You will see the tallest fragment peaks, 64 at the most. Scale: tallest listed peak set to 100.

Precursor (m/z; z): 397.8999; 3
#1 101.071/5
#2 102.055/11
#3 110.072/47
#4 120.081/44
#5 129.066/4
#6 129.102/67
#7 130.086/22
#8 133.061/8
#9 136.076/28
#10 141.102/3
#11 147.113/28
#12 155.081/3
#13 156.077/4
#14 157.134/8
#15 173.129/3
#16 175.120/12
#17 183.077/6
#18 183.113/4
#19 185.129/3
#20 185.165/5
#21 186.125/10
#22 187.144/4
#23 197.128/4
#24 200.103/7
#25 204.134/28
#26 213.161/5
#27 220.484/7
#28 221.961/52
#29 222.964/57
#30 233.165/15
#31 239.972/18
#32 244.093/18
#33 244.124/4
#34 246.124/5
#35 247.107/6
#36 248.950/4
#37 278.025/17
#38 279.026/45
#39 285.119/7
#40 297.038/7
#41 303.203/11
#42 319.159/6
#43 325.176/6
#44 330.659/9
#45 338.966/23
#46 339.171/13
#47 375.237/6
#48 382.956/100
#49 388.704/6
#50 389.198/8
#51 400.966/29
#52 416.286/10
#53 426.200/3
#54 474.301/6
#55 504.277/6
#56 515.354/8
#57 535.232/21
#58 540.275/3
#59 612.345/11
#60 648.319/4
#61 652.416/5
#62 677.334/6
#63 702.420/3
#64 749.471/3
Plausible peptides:
1. KDQAPHVLVGK | high
PTMs: none; Calculated mass: 1190.6772 Da; Precursor error: +0.6 ppm; Explained intensity: 31%; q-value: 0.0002; Measured neutral mass: 1190.678 Da; Order taken from the database: K1-A4
Fragment annotation: 147.11: y1, 204.13: y2, 303.20: y3, 416.29: y4, 515.35: y5, 652.42: y6, 749.47: y7, 375.24: y7++, 540.28: b5, 677.33: b6, 339.17: b6++, 388.70: b7++, 129.10: y1-H2O, 130.09: y1-NH3, 186.13: y2-H2O, 426.20: b4-NH3, 330.66: b6-NH3++, 101.07: imm Q, 110.07: imm H

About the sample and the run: Cleavage enzyme: trypsin. Spectrometer: Orbitrap Fusion. Charge deconvolution was applied to those fragments whose charge was readable.